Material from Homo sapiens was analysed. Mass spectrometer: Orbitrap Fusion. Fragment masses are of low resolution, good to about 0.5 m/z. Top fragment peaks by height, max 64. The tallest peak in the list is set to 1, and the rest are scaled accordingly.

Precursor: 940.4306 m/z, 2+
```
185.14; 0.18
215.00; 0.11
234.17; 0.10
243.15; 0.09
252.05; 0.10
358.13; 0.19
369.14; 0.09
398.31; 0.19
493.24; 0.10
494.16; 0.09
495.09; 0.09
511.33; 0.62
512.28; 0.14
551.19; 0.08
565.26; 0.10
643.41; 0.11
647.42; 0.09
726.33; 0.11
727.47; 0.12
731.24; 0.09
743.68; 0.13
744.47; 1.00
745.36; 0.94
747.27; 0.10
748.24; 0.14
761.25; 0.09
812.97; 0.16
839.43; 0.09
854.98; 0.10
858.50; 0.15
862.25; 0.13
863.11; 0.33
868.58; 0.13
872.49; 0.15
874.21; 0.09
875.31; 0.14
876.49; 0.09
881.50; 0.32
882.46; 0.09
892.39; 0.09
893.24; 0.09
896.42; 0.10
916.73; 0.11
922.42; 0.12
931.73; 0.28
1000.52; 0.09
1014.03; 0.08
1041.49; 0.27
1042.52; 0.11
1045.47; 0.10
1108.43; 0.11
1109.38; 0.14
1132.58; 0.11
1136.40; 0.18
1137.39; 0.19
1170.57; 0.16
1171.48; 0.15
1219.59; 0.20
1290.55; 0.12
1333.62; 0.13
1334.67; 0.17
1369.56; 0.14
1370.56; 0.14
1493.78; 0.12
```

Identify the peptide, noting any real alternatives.
GVTEC[Carbamidomethyl]YEC[Carbamidomethyl]HPK[Label:13C(6)15N(2)]PTQR[Label:13C(6)15N(4)] (confidence 99%)

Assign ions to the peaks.
185.14 = y1, 369.14 = b4-H2O, 493.24 = y4-H2O, 511.33 = y4, 512.28 = y4 isotope, 647.42 = y5, 744.47 = y6, 747.27 = y11^2, 839.43 = b7 or b14-H2O^2, 881.50 = y7, 882.46 = y7 isotope, 1041.49 = y8, 1042.52 = y8 isotope, 1108.43 = a9, 1136.40 = b9, 1170.57 = y9, 1333.62 = y10, 1369.56 = b11, 1370.56 = b11 isotope, 1493.78 = y11

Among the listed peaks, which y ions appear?
y1, y4, y5, y6, y7, y8, y9, y10 and y11.

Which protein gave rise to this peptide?
SUMO-activating enzyme subunit 2 (UBA2, Q9UBT2), residues 154 to 168.

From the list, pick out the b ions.
b9 and b11.